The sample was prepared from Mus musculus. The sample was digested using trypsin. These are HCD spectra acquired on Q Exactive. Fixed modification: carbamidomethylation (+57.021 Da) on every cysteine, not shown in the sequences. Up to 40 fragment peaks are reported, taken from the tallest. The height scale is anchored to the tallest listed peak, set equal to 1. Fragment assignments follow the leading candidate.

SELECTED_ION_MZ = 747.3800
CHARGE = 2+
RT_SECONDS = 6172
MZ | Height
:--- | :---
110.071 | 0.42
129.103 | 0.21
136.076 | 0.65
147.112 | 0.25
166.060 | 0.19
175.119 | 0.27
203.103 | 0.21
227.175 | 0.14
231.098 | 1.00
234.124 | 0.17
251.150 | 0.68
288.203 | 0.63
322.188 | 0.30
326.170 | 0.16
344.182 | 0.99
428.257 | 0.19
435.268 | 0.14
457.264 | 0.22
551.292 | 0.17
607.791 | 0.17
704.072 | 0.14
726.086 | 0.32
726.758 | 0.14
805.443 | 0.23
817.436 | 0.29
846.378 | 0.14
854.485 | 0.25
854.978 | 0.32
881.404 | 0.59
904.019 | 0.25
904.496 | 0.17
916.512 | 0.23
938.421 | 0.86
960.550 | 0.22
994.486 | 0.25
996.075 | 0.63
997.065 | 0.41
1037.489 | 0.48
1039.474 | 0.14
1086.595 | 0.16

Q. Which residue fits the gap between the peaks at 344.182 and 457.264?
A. The gap comes to 113.082. The residue that fits is leucine or isoleucine (L/I), residue mass 113.084.

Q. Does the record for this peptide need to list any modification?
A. No reportable modification.

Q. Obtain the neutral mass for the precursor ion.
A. Evaluating 2 × (m/z − 1.00728) gives 1492.745 Da.

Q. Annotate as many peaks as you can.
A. 175.119 is y1, 203.103 is a2, 227.175 is int. LL, 231.098 is b2, 288.203 is y2, 326.170 is b3-18, 344.182 is b3, 457.264 is b4, 881.404 is y7, 938.421 is y8, 1037.489 is y9

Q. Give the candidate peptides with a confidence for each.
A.
1) TELLVGSEDFDIR: very high

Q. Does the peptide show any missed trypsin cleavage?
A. No.

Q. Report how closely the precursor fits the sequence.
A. With a calculated m/z of 747.3777, the error comes to +3.0 ppm.

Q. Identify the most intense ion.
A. The signal at m/z 231.098 corresponds to b2, namely the first 2 residues (TE), charge 1+.

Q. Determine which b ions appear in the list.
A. b2, b3 and b4.